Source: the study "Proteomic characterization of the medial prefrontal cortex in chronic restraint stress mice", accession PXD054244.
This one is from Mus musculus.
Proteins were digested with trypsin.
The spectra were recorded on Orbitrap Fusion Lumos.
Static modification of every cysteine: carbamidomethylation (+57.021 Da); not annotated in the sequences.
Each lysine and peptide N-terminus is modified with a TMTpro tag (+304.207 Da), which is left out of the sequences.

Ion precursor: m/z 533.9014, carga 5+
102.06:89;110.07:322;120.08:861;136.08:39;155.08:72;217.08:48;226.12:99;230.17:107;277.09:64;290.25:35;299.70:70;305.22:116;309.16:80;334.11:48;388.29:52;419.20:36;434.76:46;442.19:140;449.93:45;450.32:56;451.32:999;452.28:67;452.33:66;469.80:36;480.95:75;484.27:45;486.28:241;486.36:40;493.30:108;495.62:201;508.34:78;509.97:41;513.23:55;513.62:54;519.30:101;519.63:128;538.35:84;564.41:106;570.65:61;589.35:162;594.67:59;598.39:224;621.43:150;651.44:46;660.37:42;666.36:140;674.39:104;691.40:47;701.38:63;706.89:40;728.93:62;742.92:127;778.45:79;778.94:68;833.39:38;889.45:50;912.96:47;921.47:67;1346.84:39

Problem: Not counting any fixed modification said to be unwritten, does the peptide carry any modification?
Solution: No, none.

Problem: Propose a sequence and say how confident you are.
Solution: FHPDKNHAPGATDAFK
How sure: high

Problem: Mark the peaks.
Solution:
| m/z | ion |
|---|---|
| 110.07 | imm. H |
| 120.08 | imm. F |
| 155.08 | int(PG) |
| 217.08 | int(TD) |
| 226.12 | int(APG) |
| 299.70 | y2(2+) |
| 305.22 | cleaved tag |
| 442.19 | int(PGATD) |
| 449.93 | b6(3+) |
| 451.32 | y1 |
| 452.28 | b1 |
| 495.62 | b7(3+) |
| 513.23 | int(PGATDA) |
| 519.30 | b8(3+) |
| 570.65 | b10(3+) |
| 589.35 | b2 |
| 598.39 | y2 |
| 666.36 | b13(3+) |
| 674.39 | b6(2+) |
| 742.92 | b7(2+) |
| 778.45 | b8(2+) |

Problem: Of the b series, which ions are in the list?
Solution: b1, b2, b6, b7, b8, b10 and b13.

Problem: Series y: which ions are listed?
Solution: y1 and y2.

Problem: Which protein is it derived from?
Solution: DnaJ homolog subfamily B member 14 (Dnajb14, Q149L6), residues 135 to 150.

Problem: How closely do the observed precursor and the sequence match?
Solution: The deviation from the calculated m/z of 533.8992 is +4.2 ppm.